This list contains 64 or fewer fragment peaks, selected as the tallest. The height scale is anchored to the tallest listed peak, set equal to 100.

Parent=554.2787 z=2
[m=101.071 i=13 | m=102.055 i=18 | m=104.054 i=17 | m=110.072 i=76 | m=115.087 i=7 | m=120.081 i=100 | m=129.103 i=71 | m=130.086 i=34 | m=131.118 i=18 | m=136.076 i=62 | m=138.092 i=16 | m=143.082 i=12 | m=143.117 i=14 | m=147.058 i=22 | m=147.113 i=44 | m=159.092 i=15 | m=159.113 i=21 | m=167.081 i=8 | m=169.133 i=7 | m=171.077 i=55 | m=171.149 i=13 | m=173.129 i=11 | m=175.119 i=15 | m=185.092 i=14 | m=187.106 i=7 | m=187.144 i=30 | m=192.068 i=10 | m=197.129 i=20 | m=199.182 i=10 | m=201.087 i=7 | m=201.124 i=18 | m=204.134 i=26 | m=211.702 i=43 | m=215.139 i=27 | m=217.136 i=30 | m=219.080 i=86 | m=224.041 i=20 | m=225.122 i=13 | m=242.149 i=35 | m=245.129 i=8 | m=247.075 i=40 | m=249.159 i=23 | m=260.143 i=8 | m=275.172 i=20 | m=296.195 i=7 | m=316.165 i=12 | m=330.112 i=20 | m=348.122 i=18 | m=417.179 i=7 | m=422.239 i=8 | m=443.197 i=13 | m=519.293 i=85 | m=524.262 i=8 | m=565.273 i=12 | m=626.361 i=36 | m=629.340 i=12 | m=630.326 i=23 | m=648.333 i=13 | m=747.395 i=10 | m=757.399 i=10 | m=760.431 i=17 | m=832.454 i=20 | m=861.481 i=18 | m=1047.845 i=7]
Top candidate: DMTLQPFAGK [firm, 99%]
PTMs: none | Monoisotopic mass: 1106.5430 Da | Share of listed intensity explained: 44% | Backbone bonds with an ion: 7 of 9 | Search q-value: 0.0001 | Protein match: Glutathione peroxidase homolog BsaA (bsaA, P52035) | Location: 15-24 | Organism: Bacillus subtilis | Measured neutral mass: 1106.543 Da | Stretches of unproven order: D1-M2, L4-Q5
Peak assignments: {"immonium Q": 101.07, "immonium M": 104.05, "immonium F": 120.08, "y1-H2O": 129.10, "y1-NH3": 130.09, "y1": 147.11, "y2-NH3": 187.11, "y2": 204.13, "a2": 219.08, "b2": 247.08, "y3": 275.17, "internal-PFA": 316.17, "b3-H2O": 330.11, "b3": 348.12, "y4": 422.24, "b4-H2O": 443.20, "y5": 519.29, "y6-NH3": 630.33, "y7": 760.43, "y8": 861.48}

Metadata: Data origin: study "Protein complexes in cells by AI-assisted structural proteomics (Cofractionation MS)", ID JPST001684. The sample is from Bacillus subtilis subsp. subtilis str. 168. Sample conditions: strain: 168. Protease for the digest: trypsin. Data acquired on Q Exactive.